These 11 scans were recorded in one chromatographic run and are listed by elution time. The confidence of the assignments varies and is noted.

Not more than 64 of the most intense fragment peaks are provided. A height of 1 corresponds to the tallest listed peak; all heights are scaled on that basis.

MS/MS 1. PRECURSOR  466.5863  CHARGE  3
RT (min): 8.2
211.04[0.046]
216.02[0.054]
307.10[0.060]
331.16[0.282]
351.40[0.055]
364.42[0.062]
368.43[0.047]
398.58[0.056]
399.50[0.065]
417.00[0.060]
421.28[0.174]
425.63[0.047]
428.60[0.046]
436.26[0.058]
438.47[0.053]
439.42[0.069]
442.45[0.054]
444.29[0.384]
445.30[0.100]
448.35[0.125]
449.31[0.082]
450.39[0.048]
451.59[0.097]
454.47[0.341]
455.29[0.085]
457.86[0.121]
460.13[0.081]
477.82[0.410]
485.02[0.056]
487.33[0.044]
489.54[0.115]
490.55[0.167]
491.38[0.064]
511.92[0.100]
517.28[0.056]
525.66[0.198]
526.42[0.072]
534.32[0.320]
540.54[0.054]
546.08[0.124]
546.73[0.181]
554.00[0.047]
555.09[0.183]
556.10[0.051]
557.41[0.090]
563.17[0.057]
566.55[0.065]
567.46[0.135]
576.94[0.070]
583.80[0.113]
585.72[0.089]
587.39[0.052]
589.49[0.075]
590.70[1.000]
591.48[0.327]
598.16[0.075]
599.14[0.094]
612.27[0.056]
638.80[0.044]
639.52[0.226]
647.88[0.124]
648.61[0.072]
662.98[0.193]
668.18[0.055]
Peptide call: no reliable match

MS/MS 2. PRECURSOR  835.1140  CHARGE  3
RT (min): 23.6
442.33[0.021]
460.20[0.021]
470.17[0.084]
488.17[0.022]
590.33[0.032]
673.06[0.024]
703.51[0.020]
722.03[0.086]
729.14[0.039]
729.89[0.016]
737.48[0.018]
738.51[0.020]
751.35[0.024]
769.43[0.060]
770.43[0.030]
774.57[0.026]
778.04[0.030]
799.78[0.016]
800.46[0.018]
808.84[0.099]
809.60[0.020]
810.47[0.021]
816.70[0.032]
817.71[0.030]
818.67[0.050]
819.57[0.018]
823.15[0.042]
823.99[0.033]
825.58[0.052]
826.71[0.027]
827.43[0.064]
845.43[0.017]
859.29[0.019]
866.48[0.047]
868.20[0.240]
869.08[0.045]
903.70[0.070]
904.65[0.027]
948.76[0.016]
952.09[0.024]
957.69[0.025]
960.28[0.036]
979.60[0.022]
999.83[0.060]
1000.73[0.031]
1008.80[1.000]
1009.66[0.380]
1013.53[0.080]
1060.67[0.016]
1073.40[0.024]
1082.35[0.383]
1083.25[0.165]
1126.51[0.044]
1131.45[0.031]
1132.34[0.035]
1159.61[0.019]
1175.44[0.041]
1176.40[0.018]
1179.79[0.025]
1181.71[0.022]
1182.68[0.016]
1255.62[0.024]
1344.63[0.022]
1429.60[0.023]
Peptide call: GPSVFPLAPSSKSTSGGTAALGC(pam)LVK
Assignment confidence: 70%
Next best: n/a
Peak annotations: 470.17 b5-H2O, 488.17 b5, 590.33 y5, 703.51 y6, 722.03 y22^3, 769.43 b8, 770.43 b8 M+1, 774.57 y7, 866.48 b9, 868.20 y18^2, 903.70 y19^2, 957.69 b21^2, 960.28 y20^2, 1008.80 y21^2, 1082.35 y22^2, 1255.62 b13

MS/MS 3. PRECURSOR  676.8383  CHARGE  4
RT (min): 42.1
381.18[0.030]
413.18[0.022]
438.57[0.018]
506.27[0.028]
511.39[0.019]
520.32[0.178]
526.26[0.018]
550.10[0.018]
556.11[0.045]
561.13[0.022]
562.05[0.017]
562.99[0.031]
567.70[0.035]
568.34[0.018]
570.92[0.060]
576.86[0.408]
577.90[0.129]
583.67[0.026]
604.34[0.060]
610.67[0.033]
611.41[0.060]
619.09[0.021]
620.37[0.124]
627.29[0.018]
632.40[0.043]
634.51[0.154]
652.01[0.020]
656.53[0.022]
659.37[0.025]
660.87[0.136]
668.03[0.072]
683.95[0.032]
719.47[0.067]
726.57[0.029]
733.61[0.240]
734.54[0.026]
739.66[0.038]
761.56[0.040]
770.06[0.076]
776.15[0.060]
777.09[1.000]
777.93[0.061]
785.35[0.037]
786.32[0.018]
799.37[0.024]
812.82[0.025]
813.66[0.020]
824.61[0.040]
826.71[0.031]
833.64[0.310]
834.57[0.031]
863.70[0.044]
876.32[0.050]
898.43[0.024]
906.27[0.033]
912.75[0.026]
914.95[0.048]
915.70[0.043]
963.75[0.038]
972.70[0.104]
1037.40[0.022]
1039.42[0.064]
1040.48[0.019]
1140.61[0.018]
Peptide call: RM(ox)PC(cam)AEDYLSVVLNQLC(pam)VLHEK
Assignment confidence: 65%
Next best: RMP(ox)C(cam)AEDYLSVVLNQLC(pam)VLHEK (confidence 5%)
Peak annotations, taking the likeliest candidate: 413.18 y3, 520.32 b8^2, 561.13 b4, 576.86 b9^2, 620.37 b10^2, 632.40 b5, 634.51 y10^2, 660.87 b11-H2O^2, 683.95 y11^2, 719.47 b12^2, 733.61 y12^2, 777.09 y13^2, 799.37 y6, 833.64 y14^2, 876.32 b7, 972.70 y16^2, 1039.42 b8

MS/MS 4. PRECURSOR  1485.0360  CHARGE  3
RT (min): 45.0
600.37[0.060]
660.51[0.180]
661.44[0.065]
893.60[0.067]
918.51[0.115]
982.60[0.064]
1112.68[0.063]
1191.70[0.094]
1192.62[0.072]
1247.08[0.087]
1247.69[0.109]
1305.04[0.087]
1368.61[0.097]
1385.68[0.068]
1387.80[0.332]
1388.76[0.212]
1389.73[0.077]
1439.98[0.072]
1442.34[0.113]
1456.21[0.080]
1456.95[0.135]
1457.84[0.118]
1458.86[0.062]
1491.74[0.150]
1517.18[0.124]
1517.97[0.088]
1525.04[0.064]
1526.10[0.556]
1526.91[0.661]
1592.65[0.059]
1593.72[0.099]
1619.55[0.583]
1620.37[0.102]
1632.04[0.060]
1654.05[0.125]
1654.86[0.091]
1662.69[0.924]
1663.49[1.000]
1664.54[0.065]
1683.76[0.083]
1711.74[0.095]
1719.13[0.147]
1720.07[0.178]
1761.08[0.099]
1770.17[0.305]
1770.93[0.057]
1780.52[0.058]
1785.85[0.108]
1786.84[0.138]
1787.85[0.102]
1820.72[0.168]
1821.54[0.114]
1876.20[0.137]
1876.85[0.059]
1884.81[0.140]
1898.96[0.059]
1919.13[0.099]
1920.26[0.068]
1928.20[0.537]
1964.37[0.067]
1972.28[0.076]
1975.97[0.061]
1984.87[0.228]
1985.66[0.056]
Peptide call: TGQEALSQTTISWAPFQDTSEYIISC(pam)HPVGTDEEPLQFR
Assignment confidence: 35%
Next best: n/a
Peak annotations: 600.37 b6, 660.51 y5, 661.44 y5 M+1, 893.60 y15^2, 918.51 y7, 1112.68 b11-H2O, 1191.70 y10, 1192.62 y10 M+1, 1247.08 y21^2, 1368.61 y23^2, 1385.68 b13-H2O, 1387.80 y12, 1388.76 y12 M+1, 1456.21 b26-H2O^2, 1526.10 y26^2, 1632.04 b29^2, 1662.69 y28^2, 1719.13 y29^2 or b16, 1785.85 y15, 1786.84 y15 M+1, 1898.96 y16

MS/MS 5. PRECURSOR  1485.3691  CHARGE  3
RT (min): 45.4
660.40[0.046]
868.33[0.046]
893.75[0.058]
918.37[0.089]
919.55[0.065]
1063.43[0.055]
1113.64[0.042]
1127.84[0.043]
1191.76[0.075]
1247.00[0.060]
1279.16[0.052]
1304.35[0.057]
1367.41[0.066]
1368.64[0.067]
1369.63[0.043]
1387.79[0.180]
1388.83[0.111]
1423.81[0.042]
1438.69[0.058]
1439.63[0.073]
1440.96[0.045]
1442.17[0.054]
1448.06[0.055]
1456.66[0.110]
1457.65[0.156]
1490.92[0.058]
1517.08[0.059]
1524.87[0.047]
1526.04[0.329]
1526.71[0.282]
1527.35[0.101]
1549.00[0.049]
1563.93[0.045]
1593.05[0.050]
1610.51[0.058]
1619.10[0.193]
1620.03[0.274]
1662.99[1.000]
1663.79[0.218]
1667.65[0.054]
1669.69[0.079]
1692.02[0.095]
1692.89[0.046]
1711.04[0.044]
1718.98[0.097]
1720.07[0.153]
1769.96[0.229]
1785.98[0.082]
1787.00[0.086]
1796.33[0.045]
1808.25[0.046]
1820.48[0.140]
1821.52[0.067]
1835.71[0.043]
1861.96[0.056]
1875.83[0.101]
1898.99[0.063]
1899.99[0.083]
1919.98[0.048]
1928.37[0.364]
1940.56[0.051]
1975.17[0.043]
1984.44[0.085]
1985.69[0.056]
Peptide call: unassigned

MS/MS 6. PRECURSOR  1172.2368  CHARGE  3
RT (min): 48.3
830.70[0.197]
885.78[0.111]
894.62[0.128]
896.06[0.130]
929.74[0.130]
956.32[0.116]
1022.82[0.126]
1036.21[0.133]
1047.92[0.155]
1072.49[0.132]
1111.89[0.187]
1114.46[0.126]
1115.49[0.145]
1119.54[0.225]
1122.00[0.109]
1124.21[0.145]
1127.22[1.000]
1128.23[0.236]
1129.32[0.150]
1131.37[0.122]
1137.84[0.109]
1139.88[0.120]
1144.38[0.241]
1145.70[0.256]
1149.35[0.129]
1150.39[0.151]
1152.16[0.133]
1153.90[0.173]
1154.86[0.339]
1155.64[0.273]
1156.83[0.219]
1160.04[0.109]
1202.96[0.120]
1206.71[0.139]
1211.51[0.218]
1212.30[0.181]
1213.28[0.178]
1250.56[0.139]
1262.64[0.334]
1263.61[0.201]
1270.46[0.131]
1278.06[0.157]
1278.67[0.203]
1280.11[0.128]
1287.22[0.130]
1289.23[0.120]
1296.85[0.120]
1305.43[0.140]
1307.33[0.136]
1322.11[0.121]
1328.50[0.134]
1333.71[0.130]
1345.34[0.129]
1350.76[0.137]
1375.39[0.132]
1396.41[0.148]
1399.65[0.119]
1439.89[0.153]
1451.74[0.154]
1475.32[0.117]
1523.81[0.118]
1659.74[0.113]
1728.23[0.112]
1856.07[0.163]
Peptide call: E(me)C(cam)VGFEAVQEVPVGLVQPASATLYDYYNPER
Assignment confidence: 15%
Next best: EC(cam)VGFE(me)AVQEVPVGLVQPASATLYDYYNPER (confidence 15%); EC(cam)VGFEAVQE(me)VPVGLVQPASATLYDYYNPER (confidence 5%)
Peak annotations, taking the likeliest candidate: 894.62 y15^2, 956.32 y7, 1119.54 y8, 1127.22 y20^2, 1262.64 b11, 1263.61 b11 M+1, 1280.11 b24^2, 1305.43 y23^2, 1333.71 y10, 1659.74 y14, 1856.07 b17

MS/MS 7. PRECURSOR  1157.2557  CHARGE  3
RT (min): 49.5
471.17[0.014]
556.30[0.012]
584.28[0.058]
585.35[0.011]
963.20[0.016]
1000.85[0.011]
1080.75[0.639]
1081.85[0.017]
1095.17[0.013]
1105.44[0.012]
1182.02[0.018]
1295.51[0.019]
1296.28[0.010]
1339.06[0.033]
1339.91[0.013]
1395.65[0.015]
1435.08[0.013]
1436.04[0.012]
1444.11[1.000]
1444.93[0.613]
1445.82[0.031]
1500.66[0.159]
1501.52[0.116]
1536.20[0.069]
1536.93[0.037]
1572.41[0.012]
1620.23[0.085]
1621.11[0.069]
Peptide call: GC(pam)PAALPLSNLYETLGVVGSTTTQLYTDRTEK
Assignment confidence: 35%
Next best: n/a
Peak annotations: 471.17 b5, 584.28 b6, 585.35 b6 M+1, 1339.06 y24^2, 1444.11 y26^2, 1500.66 y27^2, 1536.20 y28^2, 1620.23 y30^2

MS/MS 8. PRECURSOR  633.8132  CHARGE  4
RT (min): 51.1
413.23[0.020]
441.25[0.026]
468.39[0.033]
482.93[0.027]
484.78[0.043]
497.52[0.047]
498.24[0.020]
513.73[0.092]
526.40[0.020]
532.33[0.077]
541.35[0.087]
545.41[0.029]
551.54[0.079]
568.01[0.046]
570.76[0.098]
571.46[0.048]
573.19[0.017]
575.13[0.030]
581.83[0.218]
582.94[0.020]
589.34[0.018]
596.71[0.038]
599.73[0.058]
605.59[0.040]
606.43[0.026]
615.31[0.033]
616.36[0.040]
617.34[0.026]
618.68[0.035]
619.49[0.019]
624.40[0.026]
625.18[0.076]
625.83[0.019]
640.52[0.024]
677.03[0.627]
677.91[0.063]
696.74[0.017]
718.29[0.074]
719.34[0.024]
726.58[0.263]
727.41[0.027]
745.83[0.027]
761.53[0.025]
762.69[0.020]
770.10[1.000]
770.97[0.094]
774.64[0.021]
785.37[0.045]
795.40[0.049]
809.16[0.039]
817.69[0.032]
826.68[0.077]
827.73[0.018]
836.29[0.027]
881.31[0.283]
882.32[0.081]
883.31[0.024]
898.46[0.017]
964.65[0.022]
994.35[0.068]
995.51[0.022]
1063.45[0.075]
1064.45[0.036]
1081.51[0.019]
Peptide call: MPC(pam)AEDYLSVVLNQLC(cam)VLHEK
Assignment confidence: 65%
Next best: n/a
Peak annotations: 413.23 y3, 513.73 y8^2 or y13^3, 541.35 b9^2, 570.76 y9^2, 581.83 b10-H2O^2, 677.03 y11^2, 718.29 b6, 719.34 b6 M+1, 726.58 y12^2, 770.10 y13^2, 785.37 y6, 881.31 b7, 882.32 b7 M+1, 898.46 y7, 994.35 b8, 995.51 b8 M+1, 1063.45 b9-H2O, 1064.45 b9-H2O M+1

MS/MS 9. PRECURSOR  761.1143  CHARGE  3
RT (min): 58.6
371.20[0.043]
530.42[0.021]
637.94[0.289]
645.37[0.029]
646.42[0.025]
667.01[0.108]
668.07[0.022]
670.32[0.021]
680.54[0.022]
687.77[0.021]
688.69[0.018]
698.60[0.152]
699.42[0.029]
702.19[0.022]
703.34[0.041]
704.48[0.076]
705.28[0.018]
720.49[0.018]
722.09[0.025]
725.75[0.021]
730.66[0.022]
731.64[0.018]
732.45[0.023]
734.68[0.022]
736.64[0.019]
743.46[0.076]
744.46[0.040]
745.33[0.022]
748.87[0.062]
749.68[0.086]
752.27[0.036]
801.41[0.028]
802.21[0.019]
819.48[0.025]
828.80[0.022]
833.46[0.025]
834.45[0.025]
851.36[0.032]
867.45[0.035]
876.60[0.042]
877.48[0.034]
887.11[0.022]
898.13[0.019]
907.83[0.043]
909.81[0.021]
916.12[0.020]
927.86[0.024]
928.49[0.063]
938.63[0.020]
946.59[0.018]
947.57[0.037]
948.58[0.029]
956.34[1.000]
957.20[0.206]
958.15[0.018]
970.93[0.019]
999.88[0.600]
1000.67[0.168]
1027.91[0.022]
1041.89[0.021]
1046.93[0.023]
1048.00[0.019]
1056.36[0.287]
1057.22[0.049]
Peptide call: GLLSPLVN(deam)LFILQLNN(deam)NKIR
Assignment confidence: 25%
Next best: GLLSPLVNLFILQLN(deam)N(deam)NKIR (confidence 25%); GLLSPLVNLFILQ(deam)LNN(deam)NKIR (confidence 15%); GLLSPLVN(deam)LFILQLN(deam)NNKIR (confidence 5%)
Peak annotations, taking the likeliest candidate: 371.20 b4, 530.42 y4, 637.94 y16^3, 645.37 y5, 667.01 y17^3, 680.54 b7, 698.60 y18-H2O^3, 801.41 y13^2, 956.34 y16^2, 999.88 y17^2, 1056.36 y18^2

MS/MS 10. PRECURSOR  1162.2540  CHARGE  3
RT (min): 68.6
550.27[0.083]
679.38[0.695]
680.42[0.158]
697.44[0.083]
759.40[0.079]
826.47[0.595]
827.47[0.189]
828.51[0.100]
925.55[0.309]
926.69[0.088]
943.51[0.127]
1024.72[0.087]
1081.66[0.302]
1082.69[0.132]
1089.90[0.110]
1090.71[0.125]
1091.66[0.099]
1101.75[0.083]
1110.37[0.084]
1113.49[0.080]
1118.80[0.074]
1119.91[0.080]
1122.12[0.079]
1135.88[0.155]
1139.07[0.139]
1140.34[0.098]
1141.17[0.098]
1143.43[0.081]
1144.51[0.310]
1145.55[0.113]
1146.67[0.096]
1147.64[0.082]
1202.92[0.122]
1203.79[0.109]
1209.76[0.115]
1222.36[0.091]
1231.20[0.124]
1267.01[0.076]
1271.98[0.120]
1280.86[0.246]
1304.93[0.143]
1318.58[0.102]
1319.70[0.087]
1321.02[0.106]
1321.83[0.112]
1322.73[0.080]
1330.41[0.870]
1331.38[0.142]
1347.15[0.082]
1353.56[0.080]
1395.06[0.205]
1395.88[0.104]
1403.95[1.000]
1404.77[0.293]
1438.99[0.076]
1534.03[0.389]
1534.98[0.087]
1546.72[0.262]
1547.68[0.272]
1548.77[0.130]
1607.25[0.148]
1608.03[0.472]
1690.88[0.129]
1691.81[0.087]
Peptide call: YKC(cam)EVIEGLEDDTVVVALD(me)LQGVVFPYFPR
Assignment confidence: 10%
Next best: YKC(cam)EVIE(me)GLEDDTVVVALDLQGVVFPYFPR (confidence 10%); YKC(cam)EVIEGLE(me)DDTVVVALDLQGVVFPYFPR (confidence 5%); YKC(cam)EVIEGLEDD(me)TVVVALDLQGVVFPYFPR (confidence 5%)
Peak annotations, taking the likeliest candidate: 679.38 y5, 826.47 y6, 827.47 y6 M+1, 925.55 y7, 926.69 y7 M+1, 1024.72 y8, 1081.66 y9, 1082.69 y9 M+1, 1202.92 b21^2, 1209.76 y10, 1222.36 b22-H2O^2, 1231.20 b22^2, 1280.86 b23^2, 1318.58 b11-H2O, 1319.70 b11-H2O M+1, 1322.73 y11, 1330.41 b24^2, 1347.15 y24^2, 1403.95 b25^2, 1534.03 b27^2, 1607.25 b28^2

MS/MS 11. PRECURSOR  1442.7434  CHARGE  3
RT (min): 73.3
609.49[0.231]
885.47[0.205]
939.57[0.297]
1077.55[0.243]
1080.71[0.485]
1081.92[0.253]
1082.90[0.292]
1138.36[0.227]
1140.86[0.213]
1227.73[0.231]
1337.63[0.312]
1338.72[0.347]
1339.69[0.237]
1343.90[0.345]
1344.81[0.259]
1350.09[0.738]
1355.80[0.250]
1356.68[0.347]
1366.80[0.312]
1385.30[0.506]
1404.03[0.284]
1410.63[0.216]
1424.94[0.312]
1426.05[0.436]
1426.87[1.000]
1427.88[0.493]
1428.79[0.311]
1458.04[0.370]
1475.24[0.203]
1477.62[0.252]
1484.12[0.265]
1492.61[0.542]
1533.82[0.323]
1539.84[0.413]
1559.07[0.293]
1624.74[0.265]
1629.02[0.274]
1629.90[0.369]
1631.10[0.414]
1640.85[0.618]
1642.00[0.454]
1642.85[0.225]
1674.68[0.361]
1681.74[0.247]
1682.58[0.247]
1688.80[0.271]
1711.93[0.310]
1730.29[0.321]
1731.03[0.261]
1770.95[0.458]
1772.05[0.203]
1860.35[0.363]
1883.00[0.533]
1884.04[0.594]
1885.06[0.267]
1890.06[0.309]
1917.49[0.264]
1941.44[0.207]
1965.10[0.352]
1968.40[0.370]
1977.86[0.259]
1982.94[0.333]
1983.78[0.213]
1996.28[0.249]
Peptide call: FDPAKLDQIESVITATSANTQLVLETLAQ(deam)M(ox)DDLQDFLSK
Assignment confidence: 30%
Next best: FDPAKLDQIESVITATSANTQLVLETLAQM(ox)DDLQDFLSK isolated at M+1 (confidence 25%); FDPAKLDQIESVITATSAN(deam)TQLVLETLAQM(ox)DDLQDFLSK (confidence 10%); FDPAKLDQIESVITATSANTQ(deam)LVLETLAQM(ox)DDLQDFLSK (confidence 5%)
Peak annotations, taking the likeliest candidate: 609.49 y5, 1080.71 y9, 1227.73 y10, 1343.90 b12, 1344.81 b12 M+1, 1350.09 y24^2, 1355.80 y37^3, 1356.68 y11, 1385.30 y25^2, 1410.63 y12-NH3, 1492.61 y27^2, 1629.02 b15, 1681.74 b31^2, 1730.29 b16 or b32-H2O^2, 1770.95 y15, 1772.05 y15 M+1, 1982.94 y17, 1983.78 y17 M+1

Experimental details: This sample is of Homo sapiens origin. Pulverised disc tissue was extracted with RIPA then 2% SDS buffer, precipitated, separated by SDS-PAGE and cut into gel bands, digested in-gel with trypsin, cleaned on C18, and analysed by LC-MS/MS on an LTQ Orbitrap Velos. The sample: clinical group: herniated disc. Enzyme used for proteolysis: trypsin. Fragmentation: CID; instrument: LTQ Orbitrap Velos. Expect fragment mass errors of up to 0.5 m/z.